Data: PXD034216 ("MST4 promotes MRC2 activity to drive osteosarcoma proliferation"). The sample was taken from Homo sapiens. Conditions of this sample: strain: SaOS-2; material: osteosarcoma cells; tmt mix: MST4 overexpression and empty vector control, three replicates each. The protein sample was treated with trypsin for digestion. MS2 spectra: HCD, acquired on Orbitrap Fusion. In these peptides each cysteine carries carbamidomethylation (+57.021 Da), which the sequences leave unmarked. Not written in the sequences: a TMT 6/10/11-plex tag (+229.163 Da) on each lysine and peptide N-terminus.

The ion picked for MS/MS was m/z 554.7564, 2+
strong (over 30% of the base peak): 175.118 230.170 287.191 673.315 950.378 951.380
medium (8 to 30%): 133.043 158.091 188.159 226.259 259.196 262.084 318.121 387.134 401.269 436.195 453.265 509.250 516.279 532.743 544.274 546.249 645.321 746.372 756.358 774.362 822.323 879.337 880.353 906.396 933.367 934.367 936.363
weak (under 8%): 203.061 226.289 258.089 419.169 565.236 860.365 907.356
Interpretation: GPCETCR
Reliability: firm
Modified residues: only the fixed ones | Calculated mass: 1107.5004 Da | Mass error: -1.9 ppm | Share of listed intensity explained: 59% | Bonds covered: 5 of 6 | Protein match: NF-X1-type zinc finger protein NFXL1 (NFXL1, Q6ZNB6) | Neutral mass: 1107.498 Da
Fragment ions:
- 175.118: y1
- 436.195: y3
- 565.236: y4
- 822.323: y6
- 287.191: b1
- 544.274: b3
- 673.315: b4
- 774.362: b5
- 158.091: y1-NH3
- 318.121: y2-NH3
- 419.169: y3-NH3
- 756.358: b5-H2O
- 259.196: a1
- 516.279: a3
- 645.321: a4
- 746.372: a5
- 258.089: PC internal
- 262.084: TC internal
- 387.134: PCE internal
- 133.043: Imm-C(cam)
- 230.170: whole tag